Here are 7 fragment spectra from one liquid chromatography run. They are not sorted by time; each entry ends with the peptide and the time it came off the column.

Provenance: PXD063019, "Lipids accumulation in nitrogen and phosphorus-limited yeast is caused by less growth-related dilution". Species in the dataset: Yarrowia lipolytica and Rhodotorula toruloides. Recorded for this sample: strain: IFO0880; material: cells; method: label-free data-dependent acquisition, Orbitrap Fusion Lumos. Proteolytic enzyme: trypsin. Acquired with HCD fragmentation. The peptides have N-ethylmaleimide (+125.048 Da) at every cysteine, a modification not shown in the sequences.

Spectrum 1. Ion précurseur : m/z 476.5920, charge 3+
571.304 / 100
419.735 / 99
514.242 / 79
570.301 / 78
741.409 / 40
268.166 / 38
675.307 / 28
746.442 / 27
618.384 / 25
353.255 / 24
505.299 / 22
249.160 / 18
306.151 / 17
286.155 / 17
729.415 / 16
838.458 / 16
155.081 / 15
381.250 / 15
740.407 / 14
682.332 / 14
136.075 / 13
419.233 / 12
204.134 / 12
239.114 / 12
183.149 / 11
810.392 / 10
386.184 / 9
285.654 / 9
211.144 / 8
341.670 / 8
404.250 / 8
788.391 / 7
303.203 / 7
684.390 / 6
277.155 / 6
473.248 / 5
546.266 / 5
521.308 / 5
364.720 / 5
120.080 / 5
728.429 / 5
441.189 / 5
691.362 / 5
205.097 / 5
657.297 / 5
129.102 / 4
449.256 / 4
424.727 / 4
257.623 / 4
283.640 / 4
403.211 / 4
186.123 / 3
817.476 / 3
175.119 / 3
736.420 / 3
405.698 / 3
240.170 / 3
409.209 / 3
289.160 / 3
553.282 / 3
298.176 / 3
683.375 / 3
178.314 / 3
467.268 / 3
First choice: THFQPAQLTTVGK
Probability correct: 99%
Competing matches: n/a
What each peak is:
* 120.08 = imm F
* 129.10 = y1-H2O
* 186.12 = y2-H2O
* 204.13 = y2
* 239.11 = b2
* 257.62 = b4^2+
* 303.20 = y3
* 306.15 = b5^2+
* 341.67 = b6^2+
* 364.72 = y7-H2O^2+
* 386.18 = b3
* 404.25 = y4
* 405.70 = b7^2+
* 449.26 = y9-NH3^2+
* 505.30 = y5
* 514.24 = b4
* 618.38 = y6
* 682.33 = b6
* 728.43 = y7-H2O
* 729.42 = y7-NH3
* 746.44 = y7
* 810.39 = b7
* 817.48 = y8
tR = 40.4 min

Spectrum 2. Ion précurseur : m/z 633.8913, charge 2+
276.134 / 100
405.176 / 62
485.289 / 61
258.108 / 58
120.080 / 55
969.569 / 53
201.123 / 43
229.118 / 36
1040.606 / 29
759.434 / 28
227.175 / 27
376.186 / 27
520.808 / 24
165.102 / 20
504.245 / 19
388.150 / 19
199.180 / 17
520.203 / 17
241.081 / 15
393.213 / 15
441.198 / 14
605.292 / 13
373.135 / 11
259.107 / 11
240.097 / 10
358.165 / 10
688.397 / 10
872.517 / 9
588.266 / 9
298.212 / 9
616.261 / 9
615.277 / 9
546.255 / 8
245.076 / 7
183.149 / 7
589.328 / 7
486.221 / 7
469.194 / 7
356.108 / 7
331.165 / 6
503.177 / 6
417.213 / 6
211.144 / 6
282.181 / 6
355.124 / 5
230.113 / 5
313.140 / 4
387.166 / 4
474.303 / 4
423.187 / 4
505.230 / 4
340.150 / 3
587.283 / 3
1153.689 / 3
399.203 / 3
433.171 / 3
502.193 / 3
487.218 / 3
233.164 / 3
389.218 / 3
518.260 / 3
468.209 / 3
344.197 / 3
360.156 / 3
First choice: ILAPIAVDSVLR
Probability correct: 99%
Competing matches: n/a
What each peak is:
* 199.18 = a2
* 227.18 = b2
* 282.18 = internal-LAP
* 298.21 = b3
* 474.30 = y4
* 485.29 = y9^2+
* 520.81 = y10^2+
* 589.33 = y5
* 688.40 = y6
* 759.43 = y7
* 872.52 = y8
* 969.57 = y9
* 1040.61 = y10
* 1153.69 = y11
tR = 78.8 min

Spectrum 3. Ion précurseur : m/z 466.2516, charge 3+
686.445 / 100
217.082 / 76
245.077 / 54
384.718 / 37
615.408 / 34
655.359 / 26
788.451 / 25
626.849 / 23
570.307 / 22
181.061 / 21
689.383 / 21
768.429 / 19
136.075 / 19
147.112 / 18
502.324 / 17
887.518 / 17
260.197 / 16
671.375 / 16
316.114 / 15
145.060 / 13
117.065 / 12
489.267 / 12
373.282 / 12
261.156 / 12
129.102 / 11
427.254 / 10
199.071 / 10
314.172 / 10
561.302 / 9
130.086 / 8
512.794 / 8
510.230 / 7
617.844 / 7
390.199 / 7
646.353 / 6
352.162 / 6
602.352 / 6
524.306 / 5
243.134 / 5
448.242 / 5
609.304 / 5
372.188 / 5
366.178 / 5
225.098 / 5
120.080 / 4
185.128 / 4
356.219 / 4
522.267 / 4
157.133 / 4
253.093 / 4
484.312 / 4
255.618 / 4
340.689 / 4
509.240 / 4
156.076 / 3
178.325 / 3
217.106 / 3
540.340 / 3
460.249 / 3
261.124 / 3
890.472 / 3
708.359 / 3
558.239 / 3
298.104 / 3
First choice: SGLN(+0.98)HVVSLVENK
Probability correct: 99%
Competing matches: n/a
What each peak is:
* 117.07 = a2
* 129.10 = y1-H2O
* 130.09 = y1-NH3
* 145.06 = b2
* 147.11 = y1
* 255.62 = b5^2+
* 261.16 = y2
* 352.16 = internal-N(+0.98)HV
* 366.18 = internal-LN(+0.98)H
* 372.19 = y3-H2O
* 390.20 = y3
* 460.25 = precursor-H2O^3+
* 489.27 = y4
* 510.23 = b5
* 512.79 = y9^2+
* 561.30 = y10-H2O^2+
* 570.31 = y10^2+
* 602.35 = y5
* 609.30 = b6
* 617.84 = y11-H2O^2+
* 626.85 = y11^2+
* 646.35 = y12-H2O^2+
* 655.36 = y12^2+
* 671.38 = y6-H2O
* 689.38 = y6
* 788.45 = y7
* 887.52 = y8
* 890.47 = b9-H2O
tR = 58.8 min

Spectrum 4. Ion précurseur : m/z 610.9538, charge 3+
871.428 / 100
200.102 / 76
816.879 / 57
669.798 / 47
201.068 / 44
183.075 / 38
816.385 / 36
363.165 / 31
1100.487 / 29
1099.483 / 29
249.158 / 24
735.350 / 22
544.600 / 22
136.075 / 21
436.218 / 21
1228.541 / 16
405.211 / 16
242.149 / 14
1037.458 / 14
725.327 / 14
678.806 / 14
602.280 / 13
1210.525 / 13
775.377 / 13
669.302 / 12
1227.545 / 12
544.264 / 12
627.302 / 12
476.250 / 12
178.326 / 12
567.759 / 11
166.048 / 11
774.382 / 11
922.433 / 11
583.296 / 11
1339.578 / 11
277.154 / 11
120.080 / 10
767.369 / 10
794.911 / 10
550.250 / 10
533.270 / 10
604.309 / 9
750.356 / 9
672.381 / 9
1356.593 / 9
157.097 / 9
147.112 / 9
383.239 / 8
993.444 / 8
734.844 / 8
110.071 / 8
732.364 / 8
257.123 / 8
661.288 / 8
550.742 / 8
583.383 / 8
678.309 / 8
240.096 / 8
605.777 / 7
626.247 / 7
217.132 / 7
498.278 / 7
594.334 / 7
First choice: AQYLQQCPFEDHVK
Probability correct: 99%
Competing matches: n/a
What each peak is:
* 110.07 = imm H
* 120.08 = imm F
* 136.08 = imm Y
* 147.11 = y1
* 183.08 = b2-NH3
* 200.10 = b2
* 242.15 = internal-LQ
* 249.16 = internal-YL-CO
* 257.12 = internal-QQ
* 277.15 = internal-YL
* 363.17 = b3
* 383.24 = y3
* 405.21 = internal-QYL
* 436.22 = y7^2+
* 476.25 = b4
* 533.27 = internal-QYLQ
* 550.25 = y8^2+
* 604.31 = b5
* 627.30 = y5
* 669.30 = y10-H2O^2+
* 669.80 = y10-NH3^2+
* 678.31 = y10^2+
* 725.33 = internal-PFEDHV
* 732.36 = b6
* 734.84 = y11^2+
* 774.38 = y6
* 816.39 = y12^2+
* 871.43 = y7
* 1099.48 = y8
* 1100.49 = y8 isotope
* 1210.53 = y9-NH3
* 1227.55 = y9
* 1228.54 = y9 isotope
tR = 57.2 min

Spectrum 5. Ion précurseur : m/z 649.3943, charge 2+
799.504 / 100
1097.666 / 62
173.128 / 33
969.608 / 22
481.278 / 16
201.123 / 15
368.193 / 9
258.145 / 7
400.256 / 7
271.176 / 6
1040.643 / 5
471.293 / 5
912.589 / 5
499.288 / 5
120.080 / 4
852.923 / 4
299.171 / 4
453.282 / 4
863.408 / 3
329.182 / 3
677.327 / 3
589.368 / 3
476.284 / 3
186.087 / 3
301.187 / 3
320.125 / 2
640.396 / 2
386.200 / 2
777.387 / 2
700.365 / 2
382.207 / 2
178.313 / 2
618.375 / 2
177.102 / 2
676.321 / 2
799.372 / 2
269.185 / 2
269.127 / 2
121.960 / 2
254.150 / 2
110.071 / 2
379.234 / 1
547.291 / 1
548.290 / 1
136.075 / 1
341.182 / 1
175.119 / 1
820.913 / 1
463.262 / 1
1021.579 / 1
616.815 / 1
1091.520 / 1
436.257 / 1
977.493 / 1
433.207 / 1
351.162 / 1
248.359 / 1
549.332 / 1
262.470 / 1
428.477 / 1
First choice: TVGAGLPIISTLR
Probability correct: 99%
Competing matches: n/a
What each peak is:
* 173.13 = a2
* 175.12 = y1
* 186.09 = internal-GAG
* 201.12 = b2
* 258.15 = b3
* 271.18 = y2-NH3
* 299.17 = internal-GAGL
* 301.19 = a4
* 329.18 = b4
* 368.19 = b5-H2O
* 386.20 = b5
* 400.26 = y7^2+
* 471.29 = a6
* 476.28 = y4
* 481.28 = b6-H2O
* 499.29 = b6
* 549.33 = y11^2+
* 589.37 = y5
* 640.40 = precursor-H2O^2+
* 799.50 = y7
* 912.59 = y8
* 969.61 = y9
* 1040.64 = y10
* 1097.67 = y11
tR = 78.2 min

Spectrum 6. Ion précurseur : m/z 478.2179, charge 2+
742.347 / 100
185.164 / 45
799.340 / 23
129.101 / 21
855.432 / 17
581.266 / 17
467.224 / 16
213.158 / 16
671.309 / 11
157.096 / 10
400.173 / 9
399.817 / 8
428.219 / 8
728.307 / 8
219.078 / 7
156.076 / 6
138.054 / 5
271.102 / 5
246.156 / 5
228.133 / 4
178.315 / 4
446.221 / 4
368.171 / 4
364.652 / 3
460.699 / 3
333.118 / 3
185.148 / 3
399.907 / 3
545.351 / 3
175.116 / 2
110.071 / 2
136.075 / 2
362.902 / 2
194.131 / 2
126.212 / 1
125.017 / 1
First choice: GVAM(+15.99)NPVDH
Probability correct: 99%
Competing matches: n/a
What each peak is:
* 110.07 = imm H
* 129.10 = a2
* 156.08 = y1
* 157.10 = b2
* 228.13 = b3
* 271.10 = y2
* 364.65 = y6^2+
* 368.17 = y7-CH4SO^2+
* 400.17 = y7^2+
* 446.22 = precursor-CH4SO^2+
* 467.22 = y4
* 581.27 = y5
* 728.31 = y6
* 799.34 = y7
tR = 21.0 min

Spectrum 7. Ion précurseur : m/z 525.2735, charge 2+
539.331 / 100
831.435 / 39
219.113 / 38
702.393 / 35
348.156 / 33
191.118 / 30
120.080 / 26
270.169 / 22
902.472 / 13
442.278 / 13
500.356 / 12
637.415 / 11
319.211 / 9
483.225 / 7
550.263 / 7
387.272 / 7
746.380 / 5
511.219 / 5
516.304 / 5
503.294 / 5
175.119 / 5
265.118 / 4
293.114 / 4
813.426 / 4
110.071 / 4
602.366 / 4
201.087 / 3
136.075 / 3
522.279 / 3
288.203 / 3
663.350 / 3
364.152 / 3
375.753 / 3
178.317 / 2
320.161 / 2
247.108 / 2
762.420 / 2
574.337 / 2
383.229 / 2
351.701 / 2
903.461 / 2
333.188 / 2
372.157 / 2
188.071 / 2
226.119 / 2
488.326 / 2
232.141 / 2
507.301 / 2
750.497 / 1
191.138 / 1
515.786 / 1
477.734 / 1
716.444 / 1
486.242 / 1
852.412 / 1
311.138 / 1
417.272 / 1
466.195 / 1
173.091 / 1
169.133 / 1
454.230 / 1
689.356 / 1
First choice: FAEYPPLGR
Probability correct: 99%
Competing matches: n/a
What each peak is:
* 120.08 = imm F
* 136.08 = imm Y
* 173.09 = internal-AE-CO
* 175.12 = y1
* 191.12 = a2
* 201.09 = internal-AE
* 219.11 = b2
* 232.14 = y2
* 265.12 = internal-EY-CO
* 270.17 = y5^2+
* 293.11 = internal-EY
* 320.16 = a3
* 348.16 = b3
* 351.70 = y6^2+
* 364.15 = internal-AEY
* 442.28 = y4
* 483.23 = a4
* 511.22 = b4
* 539.33 = y5
* 702.39 = y6
* 813.43 = y7-H2O
* 831.44 = y7
* 902.47 = y8
tR = 48.4 min